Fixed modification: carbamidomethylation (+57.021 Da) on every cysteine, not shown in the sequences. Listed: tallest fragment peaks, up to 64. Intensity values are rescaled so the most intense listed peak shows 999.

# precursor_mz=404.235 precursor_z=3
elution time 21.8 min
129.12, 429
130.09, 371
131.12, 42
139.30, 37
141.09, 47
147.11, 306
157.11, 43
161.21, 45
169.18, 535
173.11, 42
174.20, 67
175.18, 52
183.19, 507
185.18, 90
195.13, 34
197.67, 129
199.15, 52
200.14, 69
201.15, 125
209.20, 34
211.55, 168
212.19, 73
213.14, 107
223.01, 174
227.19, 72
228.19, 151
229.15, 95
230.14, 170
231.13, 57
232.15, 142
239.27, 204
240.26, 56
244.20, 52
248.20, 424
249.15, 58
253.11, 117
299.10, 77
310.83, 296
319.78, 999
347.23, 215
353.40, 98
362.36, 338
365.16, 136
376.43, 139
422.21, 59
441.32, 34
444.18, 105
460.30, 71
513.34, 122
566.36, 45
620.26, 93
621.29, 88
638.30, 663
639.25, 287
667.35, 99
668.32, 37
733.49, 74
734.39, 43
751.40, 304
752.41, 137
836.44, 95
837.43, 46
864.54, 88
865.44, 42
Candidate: RAHGTDIIVTK (99%)
PTMs: none
Molecular formula: C52H91N17O16
Calculated monoisotopic mass: 1209.6830 Da
Matched intensity: 59%
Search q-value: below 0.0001
Organism: Mycolicibacterium smegmatis
Residues the ladder does not order: R1-A2, T5-D6
Labelled peaks: 129.12: a1 or y1-H2O | 147.11: y1 | 183.19: b3 2+ | 200.14: a2 | 211.55: b4 2+ | 228.19: b2 | 230.14: y2-H2O | 248.20: y2 | 253.11: b5-H2O 2+ | 310.83: b6-H2O 2+ | 319.78: b6 2+ | 347.23: y3 | 365.16: b3 | 376.43: b7 2+ | 422.21: b4 | 460.30: y4 | 620.26: b6-H2O | 638.30: b6 | 639.25: b6 13C | 751.40: b7 | 752.41: b7 13C | 864.54: b8 | 865.44: b8 13C

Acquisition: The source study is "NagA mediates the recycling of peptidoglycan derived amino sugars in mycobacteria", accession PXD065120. The biological material was derived from Mycolicibacterium smegmatis. The sample: material: whole cells; medium: Middlebrook 7H9; time: mid-exponential phase (OD600 0.8); genotype: nagA deletion mutant. Proteolysis was carried out with trypsin. For these measurements the instrument was Orbitrap Fusion. MS2 resolution: low (0.5 m/z tolerance).